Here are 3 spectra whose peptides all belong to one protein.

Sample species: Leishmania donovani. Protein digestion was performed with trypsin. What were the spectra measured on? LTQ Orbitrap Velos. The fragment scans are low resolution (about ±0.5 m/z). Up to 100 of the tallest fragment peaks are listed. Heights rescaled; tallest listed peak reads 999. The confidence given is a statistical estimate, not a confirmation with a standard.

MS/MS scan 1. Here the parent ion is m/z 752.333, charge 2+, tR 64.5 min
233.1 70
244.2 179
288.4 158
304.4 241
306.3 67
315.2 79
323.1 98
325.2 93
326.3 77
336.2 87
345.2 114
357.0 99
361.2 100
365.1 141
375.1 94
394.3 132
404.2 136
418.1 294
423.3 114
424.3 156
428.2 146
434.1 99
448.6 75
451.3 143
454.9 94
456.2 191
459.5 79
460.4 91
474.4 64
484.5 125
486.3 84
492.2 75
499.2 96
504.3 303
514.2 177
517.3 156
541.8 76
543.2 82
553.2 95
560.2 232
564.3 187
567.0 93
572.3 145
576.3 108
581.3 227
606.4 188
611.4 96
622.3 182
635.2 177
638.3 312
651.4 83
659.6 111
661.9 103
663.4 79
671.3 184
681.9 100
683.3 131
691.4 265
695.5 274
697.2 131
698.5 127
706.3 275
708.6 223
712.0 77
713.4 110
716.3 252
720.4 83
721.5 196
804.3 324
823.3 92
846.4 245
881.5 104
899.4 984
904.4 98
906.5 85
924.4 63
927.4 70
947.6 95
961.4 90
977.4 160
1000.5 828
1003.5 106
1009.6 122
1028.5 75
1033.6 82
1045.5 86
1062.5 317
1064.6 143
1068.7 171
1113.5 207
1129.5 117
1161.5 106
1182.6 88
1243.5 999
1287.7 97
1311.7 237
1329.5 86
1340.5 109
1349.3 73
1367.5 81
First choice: FINETC[+57.0215]GTYNER
Match probability: 0.99
Identified fragments:
- a2, 233.1
- y2, 304.4
- b3, 375.1
- y3, 418.1
- b4-H2O, 486.3
- b4, 504.3
- y4-NH3, 564.3
- y4, 581.3
- y10++, 622.3
- y7, 899.4
- y8, 1000.5
- y9, 1129.5
- b10-H2O, 1182.6
- y10, 1243.5
- b11, 1329.5

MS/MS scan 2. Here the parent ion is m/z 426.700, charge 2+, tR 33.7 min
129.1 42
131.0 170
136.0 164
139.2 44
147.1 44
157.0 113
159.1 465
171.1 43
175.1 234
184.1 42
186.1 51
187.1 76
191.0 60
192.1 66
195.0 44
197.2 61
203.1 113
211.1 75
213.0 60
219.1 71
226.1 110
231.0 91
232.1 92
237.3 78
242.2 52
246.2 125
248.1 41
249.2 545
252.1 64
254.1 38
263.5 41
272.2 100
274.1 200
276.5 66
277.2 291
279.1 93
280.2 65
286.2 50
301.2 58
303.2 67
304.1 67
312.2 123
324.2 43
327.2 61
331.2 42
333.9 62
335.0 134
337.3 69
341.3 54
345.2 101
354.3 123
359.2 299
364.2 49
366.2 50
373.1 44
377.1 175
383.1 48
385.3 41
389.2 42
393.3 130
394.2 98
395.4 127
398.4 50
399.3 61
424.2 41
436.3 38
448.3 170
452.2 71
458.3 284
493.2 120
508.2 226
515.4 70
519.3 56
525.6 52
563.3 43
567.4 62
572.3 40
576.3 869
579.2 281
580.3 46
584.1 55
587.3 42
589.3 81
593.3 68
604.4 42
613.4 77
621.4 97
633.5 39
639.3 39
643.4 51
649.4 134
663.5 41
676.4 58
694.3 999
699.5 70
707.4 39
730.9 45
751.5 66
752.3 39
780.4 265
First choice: SADADFAR
Match probability: 0.99
Identified fragments:
- a2, 131.0
- y1-H2O, 157.0
- b2, 159.1
- y1, 175.1
- y2, 246.2
- b3, 274.1
- b4-H2O, 327.2
- b4, 345.2
- y3, 393.3
- y4, 508.2
- y5, 579.2
- y5 isotope, 580.3
- b6-H2O, 589.3
- y6, 694.3

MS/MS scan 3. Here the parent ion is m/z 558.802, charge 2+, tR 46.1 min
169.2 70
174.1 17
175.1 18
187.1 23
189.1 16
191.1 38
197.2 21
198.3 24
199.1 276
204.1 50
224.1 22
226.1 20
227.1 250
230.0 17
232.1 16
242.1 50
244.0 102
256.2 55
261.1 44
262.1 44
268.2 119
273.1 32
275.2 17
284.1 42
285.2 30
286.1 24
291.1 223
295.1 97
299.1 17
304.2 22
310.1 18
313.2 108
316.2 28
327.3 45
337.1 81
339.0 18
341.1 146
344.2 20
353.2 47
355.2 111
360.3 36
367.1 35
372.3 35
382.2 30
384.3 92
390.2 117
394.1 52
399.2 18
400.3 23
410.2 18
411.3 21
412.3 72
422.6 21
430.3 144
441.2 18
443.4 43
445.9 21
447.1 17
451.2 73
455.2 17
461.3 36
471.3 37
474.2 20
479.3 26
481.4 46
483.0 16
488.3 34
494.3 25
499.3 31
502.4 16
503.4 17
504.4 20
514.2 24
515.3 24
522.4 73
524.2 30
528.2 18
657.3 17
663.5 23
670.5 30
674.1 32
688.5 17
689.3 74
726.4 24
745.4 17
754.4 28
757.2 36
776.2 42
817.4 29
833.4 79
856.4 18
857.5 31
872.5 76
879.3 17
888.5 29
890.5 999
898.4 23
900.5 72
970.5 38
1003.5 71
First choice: ILGGSEEAVNK
Match probability: 0.99
Identified fragments:
- a2, 199.1
- b2, 227.1
- y2-NH3, 244.0
- a3, 256.2
- y2, 261.1
- b3, 284.1
- a4, 313.2
- b4, 341.1
- y3, 360.3
- a5, 400.3
- y6, 689.3
- y8, 833.4
- b9, 856.4
- y9-H2O, 872.5
- y9, 890.5
- b10, 970.5
- y10, 1003.5

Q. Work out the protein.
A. ATP-dependent RNA helicase (CGC20_32725, A0A3S5H7H8).

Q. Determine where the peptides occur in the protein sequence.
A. SADADFAR (82-89), FINETCGTYNER (206-217), ILGGSEEAVNK (232-242).

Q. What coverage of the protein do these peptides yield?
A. 6% (31 of 529 residues).